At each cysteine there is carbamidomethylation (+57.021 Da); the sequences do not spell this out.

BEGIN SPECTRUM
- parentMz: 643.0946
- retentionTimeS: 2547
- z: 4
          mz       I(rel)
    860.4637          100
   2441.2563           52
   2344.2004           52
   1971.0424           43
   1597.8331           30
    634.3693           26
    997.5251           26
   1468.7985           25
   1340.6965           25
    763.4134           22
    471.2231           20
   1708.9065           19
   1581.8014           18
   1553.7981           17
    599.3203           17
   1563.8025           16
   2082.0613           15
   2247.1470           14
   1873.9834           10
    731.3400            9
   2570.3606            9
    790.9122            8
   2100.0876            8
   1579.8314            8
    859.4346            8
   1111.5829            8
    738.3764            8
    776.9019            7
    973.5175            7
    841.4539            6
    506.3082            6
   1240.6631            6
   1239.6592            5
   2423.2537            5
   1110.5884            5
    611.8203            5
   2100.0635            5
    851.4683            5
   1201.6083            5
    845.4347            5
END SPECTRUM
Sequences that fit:
* KPPFEPYIEKTELHPEGAIFAR (confidence 99%)
Mods: none | Calculated mass: 2568.3377 Da | Error: +4.5 ppm | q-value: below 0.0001 | Neutral mass: 2568.349 Da | Order not shown by the fragments: E12-L13, G17-A18, I19-R22
Ion assignments: y8 860.4637; y21 2441.2563; y20 2344.2004; y17 1971.0424; y14 1597.8331; y6 634.3693; y9 997.5251; y13 1468.7985; y12 1340.6965; y7 763.4134; int PPFE 471.2231; b5 599.3203; y18-H2O 2082.0613; y19 2247.1470; y16 1873.9834; int PPFEPY 731.3400; y14-NH3++ 790.9122; y18 2100.0876; y14-H2O 1579.8314; b7 859.4346; y4 506.3082; y11 iso1 1240.6631; y11 1239.6592; y21-H2O 2423.2537; y11-NH3++ 611.8203

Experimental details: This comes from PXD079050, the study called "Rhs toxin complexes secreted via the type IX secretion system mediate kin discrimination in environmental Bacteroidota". Taxon: Chryseobacterium nematophagum. Sample details: material: culture supernatant (secreted proteins); genotype: wild type; time: overnight culture; extract: TCA precipitation. Enzymatic digestion was performed using trypsin. What were the spectra measured on? timsTOF HT.